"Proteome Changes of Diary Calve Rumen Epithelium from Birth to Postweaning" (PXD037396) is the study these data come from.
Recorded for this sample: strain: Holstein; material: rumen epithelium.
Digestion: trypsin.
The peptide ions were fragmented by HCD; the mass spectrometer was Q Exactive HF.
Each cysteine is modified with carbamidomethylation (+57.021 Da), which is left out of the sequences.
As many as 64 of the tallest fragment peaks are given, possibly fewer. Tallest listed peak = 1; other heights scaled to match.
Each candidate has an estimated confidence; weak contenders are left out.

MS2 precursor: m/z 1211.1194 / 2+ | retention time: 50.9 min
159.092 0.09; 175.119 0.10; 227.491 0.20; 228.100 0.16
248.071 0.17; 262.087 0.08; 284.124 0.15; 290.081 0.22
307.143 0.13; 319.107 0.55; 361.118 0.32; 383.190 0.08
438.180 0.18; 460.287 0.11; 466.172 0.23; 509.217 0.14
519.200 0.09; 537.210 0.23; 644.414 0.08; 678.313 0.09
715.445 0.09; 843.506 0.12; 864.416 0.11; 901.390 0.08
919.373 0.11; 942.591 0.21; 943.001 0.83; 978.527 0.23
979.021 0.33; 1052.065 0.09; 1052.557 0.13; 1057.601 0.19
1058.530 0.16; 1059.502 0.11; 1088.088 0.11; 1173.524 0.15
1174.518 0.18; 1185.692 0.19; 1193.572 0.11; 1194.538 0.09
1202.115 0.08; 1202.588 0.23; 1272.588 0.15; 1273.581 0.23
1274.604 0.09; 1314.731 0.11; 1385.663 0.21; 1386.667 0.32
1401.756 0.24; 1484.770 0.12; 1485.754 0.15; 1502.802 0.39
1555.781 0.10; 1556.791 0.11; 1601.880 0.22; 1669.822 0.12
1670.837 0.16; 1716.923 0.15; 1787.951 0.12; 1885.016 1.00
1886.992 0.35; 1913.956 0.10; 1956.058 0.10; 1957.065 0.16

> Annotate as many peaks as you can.
| m/z | ion |
|---|---|
| 175.119 | y1 +R |
| 460.287 | y4 +TLA |
| 644.414 | y6 +AL |
| 715.445 | y7 +A |
| 843.506 | y8 +Q |
| 942.591 | y9 +V |
| 1057.601 | y10 +D |
| 1185.692 | y11 +K |
| 1314.731 | y12 +E |
| 1401.756 | y13 +S |
| 1502.802 | y14 +T |
| 1601.880 | y15 +V |
| 1716.923 | y16 +D |
| 1787.951 | y17 +A |
| 1885.016 | y18 +P |
| 943.001 | y18^2 |
| 1956.058 | y19 +A |
| 978.527 | y19^2 |
| 1052.065 | y20^2 +F |
| 248.071 | b2 +SC |
| 319.107 | b3 +A |
| 466.172 | b4 +F |
| 537.210 | b5 +A |
| 519.200 | b5-H2O |
| 901.390 | b9-H2O |
| 438.180 | a4 |
| 509.217 | a5 |
| 1202.115 | prec-H2O^2 |
| 1202.588 | prec-NH3^2 |
| 284.124 | internal-PAD |
| 383.190 | internal-PADV |
| 979.021 | y19^2 13C |
| 1052.557 | y20^2 13C |
| 1957.065 | y19 13C |

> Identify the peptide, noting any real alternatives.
{"SCAFAPADVTSEKDVQAALTLAR": "90%"}

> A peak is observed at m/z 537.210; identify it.
The peak at m/z 537.210 is assigned to b5, which represents the first 5 residues (SCAFA), charge 1+.

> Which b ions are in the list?
b2, b3, b4 and b5.

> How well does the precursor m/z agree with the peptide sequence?
Calc. m/z 1211.1076, error +9.8 ppm.